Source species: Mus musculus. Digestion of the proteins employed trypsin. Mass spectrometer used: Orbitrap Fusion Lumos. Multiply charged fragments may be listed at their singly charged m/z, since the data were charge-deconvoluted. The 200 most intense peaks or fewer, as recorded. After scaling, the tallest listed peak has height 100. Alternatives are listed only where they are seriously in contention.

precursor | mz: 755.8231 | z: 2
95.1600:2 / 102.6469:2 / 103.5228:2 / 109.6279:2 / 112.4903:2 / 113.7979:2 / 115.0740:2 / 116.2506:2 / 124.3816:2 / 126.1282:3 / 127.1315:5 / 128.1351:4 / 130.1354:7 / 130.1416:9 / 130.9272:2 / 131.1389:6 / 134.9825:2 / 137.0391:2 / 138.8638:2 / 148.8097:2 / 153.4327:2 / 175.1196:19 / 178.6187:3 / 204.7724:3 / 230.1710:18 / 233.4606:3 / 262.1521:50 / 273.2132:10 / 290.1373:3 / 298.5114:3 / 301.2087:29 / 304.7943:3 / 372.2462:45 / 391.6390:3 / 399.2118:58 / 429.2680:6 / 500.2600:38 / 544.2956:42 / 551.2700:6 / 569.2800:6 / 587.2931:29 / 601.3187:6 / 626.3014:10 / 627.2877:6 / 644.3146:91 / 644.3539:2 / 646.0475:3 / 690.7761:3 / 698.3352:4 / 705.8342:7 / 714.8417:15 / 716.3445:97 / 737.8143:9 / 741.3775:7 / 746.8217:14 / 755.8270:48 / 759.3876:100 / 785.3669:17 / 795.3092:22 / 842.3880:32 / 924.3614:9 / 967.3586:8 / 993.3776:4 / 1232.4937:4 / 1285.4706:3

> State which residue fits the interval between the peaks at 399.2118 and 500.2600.
The gap equals 101.0482 and corresponds to threonine (T), which has a residue mass of 101.0477.

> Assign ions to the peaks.
126.13 = reporter | 127.13 = reporter | 128.14 = reporter | 130.14 = reporter | 130.14 = reporter | 131.14 = reporter | 175.12 = y1 | 230.17 = whole tag | 262.15 = y2 | 273.21 = a1 | 301.21 = b1 | 372.25 = b2 | 399.21 = y3 | 429.27 = b3 | 500.26 = y4 | 544.30 = b4 | 569.28 = y5-H2O | 587.29 = y5 | 601.32 = b5 | 626.30 = y6-H2O | 627.29 = y6-NH3 | 644.31 = y6 | 698.34 = b6-H2O | 716.34 = b6 | 746.82 = precursor-H2O++ | 755.83 = precursor++ | 795.31 = y7 | 924.36 = b8 | 967.36 = y9 | 993.38 = b9-H2O

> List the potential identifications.
#1 [TMT6plex]-AAGDGDC[Trioxidation]GSTHSR (0.90)

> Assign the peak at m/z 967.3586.
The identity of the m/z 967.3586 peak is y9: the last 9 residues (GDCGSTHSR), charge 1+.